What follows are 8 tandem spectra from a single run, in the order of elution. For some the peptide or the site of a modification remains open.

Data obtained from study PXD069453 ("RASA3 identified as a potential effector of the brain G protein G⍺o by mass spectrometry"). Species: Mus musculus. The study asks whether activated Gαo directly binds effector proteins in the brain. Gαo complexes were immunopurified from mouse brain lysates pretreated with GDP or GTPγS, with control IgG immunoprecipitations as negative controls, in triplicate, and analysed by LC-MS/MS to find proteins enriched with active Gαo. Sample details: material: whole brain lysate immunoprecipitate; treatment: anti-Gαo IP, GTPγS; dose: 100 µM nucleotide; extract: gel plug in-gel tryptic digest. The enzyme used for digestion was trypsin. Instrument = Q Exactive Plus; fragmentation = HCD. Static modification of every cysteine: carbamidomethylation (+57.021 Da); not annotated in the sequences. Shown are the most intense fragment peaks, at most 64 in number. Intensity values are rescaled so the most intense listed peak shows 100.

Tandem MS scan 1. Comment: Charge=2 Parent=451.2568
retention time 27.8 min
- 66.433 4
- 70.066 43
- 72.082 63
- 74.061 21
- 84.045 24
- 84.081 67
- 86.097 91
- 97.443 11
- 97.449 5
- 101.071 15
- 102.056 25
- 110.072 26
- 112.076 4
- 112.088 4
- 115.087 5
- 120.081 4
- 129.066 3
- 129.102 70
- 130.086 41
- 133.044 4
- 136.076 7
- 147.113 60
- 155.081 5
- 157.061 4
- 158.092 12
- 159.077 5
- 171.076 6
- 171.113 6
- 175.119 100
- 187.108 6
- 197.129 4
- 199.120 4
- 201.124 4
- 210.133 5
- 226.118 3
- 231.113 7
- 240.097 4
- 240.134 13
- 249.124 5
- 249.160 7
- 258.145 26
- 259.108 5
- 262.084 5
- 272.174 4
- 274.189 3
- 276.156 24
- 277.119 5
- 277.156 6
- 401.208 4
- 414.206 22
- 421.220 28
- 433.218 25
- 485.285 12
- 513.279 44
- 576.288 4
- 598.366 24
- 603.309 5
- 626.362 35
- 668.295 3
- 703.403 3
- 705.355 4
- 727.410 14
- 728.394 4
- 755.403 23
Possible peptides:
#1 (+42.01)-RSQVIEK - 0.80
#2 other - 0.20
What each peak is:
m/z 72.082: Imm-V
m/z 84.045: Imm-E-H2O
m/z 84.081: Imm-K-NH3
m/z 86.097: Imm-L/I
m/z 101.071: Imm-Q
m/z 102.056: Imm-E
m/z 112.088: Imm-R-NH3
m/z 129.102: y1-H2O+
m/z 130.086: y1-NH3+
m/z 147.113: y1+
m/z 199.120: b1+
m/z 258.145: y2-H2O+
m/z 276.156: y2+
m/z 414.206: b3+
m/z 485.285: a4+
m/z 513.279: b4+
m/z 598.366: y5-H2O+
m/z 626.362: b5+
m/z 703.403: y6+
m/z 727.410: a6+
m/z 755.403: b6+

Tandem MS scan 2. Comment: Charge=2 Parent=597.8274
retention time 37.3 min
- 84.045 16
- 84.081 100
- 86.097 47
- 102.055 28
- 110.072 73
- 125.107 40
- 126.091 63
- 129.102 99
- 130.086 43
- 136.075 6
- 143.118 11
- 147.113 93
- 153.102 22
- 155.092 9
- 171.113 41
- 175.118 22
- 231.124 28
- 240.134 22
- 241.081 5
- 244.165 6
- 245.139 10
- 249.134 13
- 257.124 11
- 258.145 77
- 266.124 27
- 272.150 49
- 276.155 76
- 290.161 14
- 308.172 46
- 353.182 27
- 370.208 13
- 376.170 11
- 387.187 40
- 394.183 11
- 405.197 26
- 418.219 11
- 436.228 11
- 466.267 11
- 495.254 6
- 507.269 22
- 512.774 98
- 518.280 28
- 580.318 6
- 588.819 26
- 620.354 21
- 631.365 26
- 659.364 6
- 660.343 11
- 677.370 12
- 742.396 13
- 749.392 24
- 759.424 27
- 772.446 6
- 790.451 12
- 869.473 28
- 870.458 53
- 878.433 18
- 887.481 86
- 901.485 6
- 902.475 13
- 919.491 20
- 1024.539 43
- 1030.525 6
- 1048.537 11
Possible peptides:
#1 (+42.01)-KHQQLLEEK - 0.90
Cleavages seen: 8 of 8
What each peak is:
m/z 84.045: Imm-E-H2O
m/z 84.081: Imm-K-NH3
m/z 86.097: Imm-L/I
m/z 102.055: Imm-E
m/z 110.072: Imm-H
m/z 129.102: y1-H2O+
m/z 130.086: y1-NH3+
m/z 143.118: a1+
m/z 147.113: y1+
m/z 171.113: b1+
m/z 257.124: internal-QQ
m/z 258.145: y2-H2O+
m/z 266.124: internal-HQ
m/z 276.155: y2+
m/z 290.161: b2-H2O+
m/z 308.172: b2+
m/z 370.208: internal-QQL
m/z 387.187: y3-H2O+
m/z 394.183: internal-HQQ
m/z 405.197: y3+
m/z 418.219: b3-H2O+
m/z 436.228: b3+
m/z 507.269: internal-HQQL
m/z 512.774: y8++
m/z 518.280: y4+
m/z 588.819: p-H2O++
m/z 631.365: y5+
m/z 659.364: b5-H2O+
m/z 660.343: b5-NH3+
m/z 677.370: b5+
m/z 742.396: y6-NH3+
m/z 759.424: y6+
m/z 772.446: b6-H2O+
m/z 790.451: b6+
m/z 869.473: y7-H2O+
m/z 870.458: y7-NH3+
m/z 887.481: y7+
m/z 901.485: b7-H2O+
m/z 902.475: b7-NH3+
m/z 919.491: b7+
m/z 1024.539: y8+
m/z 1030.525: b8-H2O+
m/z 1048.537: b8+

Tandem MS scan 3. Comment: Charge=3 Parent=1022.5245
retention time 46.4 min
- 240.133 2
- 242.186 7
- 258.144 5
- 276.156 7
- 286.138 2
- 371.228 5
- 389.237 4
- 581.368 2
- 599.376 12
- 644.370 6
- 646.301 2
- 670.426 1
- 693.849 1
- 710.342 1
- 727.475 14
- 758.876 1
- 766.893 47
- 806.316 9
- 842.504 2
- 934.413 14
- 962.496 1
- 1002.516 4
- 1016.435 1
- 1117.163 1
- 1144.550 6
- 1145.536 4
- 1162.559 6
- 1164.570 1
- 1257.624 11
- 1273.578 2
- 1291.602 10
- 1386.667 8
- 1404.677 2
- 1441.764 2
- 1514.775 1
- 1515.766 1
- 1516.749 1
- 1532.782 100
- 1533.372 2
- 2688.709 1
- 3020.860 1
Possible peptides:
#1 AHSPVQSGLPGMQNLKADPEELFTKLEK picked at isotope +1 - 0.25
#2 other - 0.75
What each peak is:
m/z 258.144: y2-H2O+
m/z 276.156: y2+
m/z 371.228: y3-H2O+
m/z 389.237: y3+
m/z 1144.550: b12-H2O+
m/z 1145.536: b12-NH3+
m/z 1162.559: b12+
m/z 1273.578: b13-NH3+
m/z 1386.667: b14-H2O+
m/z 1404.677: b14+

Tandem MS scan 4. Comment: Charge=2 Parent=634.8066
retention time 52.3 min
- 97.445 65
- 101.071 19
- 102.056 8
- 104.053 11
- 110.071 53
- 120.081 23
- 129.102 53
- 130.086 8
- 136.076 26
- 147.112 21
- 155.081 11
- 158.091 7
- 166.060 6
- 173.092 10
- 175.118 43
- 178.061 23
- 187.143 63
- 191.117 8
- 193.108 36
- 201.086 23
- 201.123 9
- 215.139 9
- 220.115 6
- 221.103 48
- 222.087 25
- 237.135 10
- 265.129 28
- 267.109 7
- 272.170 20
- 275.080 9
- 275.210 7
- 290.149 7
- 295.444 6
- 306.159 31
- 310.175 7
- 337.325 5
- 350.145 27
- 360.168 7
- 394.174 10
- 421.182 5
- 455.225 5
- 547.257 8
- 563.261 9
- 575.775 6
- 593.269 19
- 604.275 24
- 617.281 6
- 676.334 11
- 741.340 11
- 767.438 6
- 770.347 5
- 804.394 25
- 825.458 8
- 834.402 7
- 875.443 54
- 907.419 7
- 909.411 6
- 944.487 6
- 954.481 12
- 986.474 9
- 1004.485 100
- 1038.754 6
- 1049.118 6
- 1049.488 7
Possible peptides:
#1 (+26.02)-THEAQIQEMR - 0.70
#2 other - 0.30
What each peak is:
m/z 101.071: Imm-Q
m/z 102.056: Imm-E
m/z 104.053: Imm-M
m/z 110.071: Imm-H
m/z 158.091: y1-NH3+
m/z 175.118: y1+
m/z 237.135: a2+
m/z 265.129: b2+
m/z 306.159: y2+
m/z 394.174: b3+
m/z 563.261: y4+
m/z 593.269: b5+
m/z 676.334: y5+
m/z 804.394: y6+
m/z 834.402: b7+
m/z 875.443: y7+
m/z 986.474: y8-H2O+
m/z 1004.485: y8+

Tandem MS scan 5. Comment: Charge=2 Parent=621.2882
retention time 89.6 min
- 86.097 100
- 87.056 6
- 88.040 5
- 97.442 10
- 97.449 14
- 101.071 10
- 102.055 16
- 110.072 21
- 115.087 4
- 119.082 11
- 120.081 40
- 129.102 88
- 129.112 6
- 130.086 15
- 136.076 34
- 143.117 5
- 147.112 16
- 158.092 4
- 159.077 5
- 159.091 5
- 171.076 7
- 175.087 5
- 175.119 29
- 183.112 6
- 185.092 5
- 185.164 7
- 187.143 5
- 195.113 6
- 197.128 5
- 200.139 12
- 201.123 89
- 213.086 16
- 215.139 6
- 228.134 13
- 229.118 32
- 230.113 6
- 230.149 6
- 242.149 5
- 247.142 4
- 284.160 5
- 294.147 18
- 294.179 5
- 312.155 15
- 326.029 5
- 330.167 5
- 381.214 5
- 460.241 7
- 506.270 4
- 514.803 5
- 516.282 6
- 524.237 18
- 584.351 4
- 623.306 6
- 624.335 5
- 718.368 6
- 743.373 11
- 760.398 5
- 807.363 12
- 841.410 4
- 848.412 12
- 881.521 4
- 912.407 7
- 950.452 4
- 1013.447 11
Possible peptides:
#1 DLTSW(+15.99)VTEM(+15.99)K - 0.60
#2 other - 0.40
What each peak is:
m/z 86.097: Imm-L/I
m/z 88.040: a1+
m/z 102.055: Imm-E
m/z 129.102: y1-H2O+
m/z 130.086: y1-NH3+
m/z 147.112: y1+
m/z 159.091: Imm-W
m/z 187.143: internal-LT-CO
m/z 197.128: internal-LT-H2O
m/z 201.123: a2+
m/z 215.139: internal-LT
m/z 229.118: b2+
m/z 230.149: y2-CH4SO+
m/z 294.147: y2+
m/z 312.155: y5++
m/z 330.167: b3+
m/z 460.241: y4-CH4SO+
m/z 524.237: y4+
m/z 623.306: y5+
m/z 807.363: y6-H2O+
m/z 848.412: y7-CH4SO+
m/z 912.407: y7+
m/z 1013.447: y8+

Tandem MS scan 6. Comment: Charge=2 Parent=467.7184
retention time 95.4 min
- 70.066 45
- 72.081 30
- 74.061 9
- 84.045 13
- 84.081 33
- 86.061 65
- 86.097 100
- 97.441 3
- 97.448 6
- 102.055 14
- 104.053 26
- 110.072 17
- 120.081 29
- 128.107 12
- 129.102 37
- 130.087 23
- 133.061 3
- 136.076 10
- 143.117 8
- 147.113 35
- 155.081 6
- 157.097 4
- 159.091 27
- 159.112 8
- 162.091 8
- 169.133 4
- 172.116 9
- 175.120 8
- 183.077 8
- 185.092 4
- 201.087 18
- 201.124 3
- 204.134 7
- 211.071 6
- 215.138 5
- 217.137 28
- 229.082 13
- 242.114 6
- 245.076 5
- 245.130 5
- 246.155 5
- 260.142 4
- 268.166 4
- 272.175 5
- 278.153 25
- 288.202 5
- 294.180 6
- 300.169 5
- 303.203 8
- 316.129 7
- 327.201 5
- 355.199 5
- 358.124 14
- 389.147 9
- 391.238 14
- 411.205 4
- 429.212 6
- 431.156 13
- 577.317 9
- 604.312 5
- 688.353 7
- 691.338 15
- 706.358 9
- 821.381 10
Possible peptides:
#1 (+42.01)-ADEWLMK - 0.90
Cleavages seen: 6 of 6
What each peak is:
m/z 84.045: Imm-E-H2O
m/z 84.081: Imm-K-NH3
m/z 86.061: a1+
m/z 86.097: Imm-L/I
m/z 102.055: Imm-E
m/z 104.053: Imm-M
m/z 129.102: y1-H2O+
m/z 130.087: y1-NH3+
m/z 147.113: y1+
m/z 159.091: Imm-W
m/z 201.087: a2+
m/z 211.071: b2-H2O+
m/z 217.137: internal-LM-CO
m/z 229.082: b2+
m/z 245.076: internal-DE
m/z 245.130: internal-LM
m/z 260.142: y2-H2O+
m/z 272.175: internal-WL-CO
m/z 278.153: y2+
m/z 300.169: internal-WL
m/z 316.129: internal-EW
m/z 358.124: b3+
m/z 391.238: y3+
m/z 411.205: internal-EWL-H2O
m/z 429.212: internal-EWL
m/z 431.156: internal-DEW
m/z 577.317: y4+
m/z 688.353: y5-H2O+
m/z 706.358: y5+
m/z 821.381: y6+

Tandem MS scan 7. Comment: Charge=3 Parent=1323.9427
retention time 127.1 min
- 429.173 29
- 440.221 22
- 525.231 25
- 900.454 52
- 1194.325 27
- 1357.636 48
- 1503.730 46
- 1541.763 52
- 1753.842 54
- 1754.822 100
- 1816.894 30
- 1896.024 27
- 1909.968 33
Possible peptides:
#1 NQEGLCDFPSPEN(+0.98)SQGILQTPDIASPSADRPEGEGQK - 0.35
#2 NQEGLCDFPSPENSQ(+0.98)GILQTPDIASPSADRPEGEGQK - 0.10
#3 NQEGLCDFPSPENSQGILQTPDIASPSADRPEGEGQK picked at isotope +1 - 0.10
#4 NQEGLCDFPSPENSQGILQ(+0.98)TPDIASPSADRPEGEGQK - 0.05
#5 other - 0.40
The extra dalton could be deamidation or an isotope peak.
What each peak is, assuming the first:
m/z 429.173: b4+
m/z 525.231: b5-NH3+
m/z 900.454: y8+
m/z 1357.636: y13+
m/z 1503.730: y29++
m/z 1541.763: y15+
m/z 1753.842: y17+

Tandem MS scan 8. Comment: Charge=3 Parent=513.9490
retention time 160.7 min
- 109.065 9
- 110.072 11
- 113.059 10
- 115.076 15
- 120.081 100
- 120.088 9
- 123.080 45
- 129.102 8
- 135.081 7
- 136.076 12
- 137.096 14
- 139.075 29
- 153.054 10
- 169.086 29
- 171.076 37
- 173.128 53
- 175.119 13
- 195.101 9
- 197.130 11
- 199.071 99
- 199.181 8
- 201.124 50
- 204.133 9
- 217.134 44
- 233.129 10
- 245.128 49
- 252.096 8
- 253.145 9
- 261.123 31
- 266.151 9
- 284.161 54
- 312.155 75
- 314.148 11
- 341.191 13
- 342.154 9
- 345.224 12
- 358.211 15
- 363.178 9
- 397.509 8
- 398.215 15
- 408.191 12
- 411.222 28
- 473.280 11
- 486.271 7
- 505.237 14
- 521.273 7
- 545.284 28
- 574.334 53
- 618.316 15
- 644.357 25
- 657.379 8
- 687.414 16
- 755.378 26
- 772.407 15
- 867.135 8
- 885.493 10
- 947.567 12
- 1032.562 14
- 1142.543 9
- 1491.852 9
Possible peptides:
#1 (+26.02)-DGIVPFLQVFGHGK - 0.85
#2 other - 0.15
Cleavages seen: 11 of 13
What each peak is:
m/z 110.072: Imm-H
m/z 120.081: Imm-F
m/z 129.102: y1-H2O+
m/z 171.076: a2+
m/z 197.130: internal-VP
m/z 199.071: b2+
m/z 204.133: y2+
m/z 217.134: internal-PF-CO
m/z 245.128: internal-PF
m/z 284.161: a3+
m/z 312.155: b3+
m/z 341.191: y3+
m/z 342.154: internal-FGH
m/z 358.211: internal-PFL
m/z 398.215: y4+
m/z 411.222: b4+
m/z 486.271: internal-PFLQ
m/z 545.284: y5+
m/z 644.357: y6+
m/z 755.378: y7-NH3+
m/z 772.407: y7+
m/z 885.493: y8+
m/z 1032.562: y9+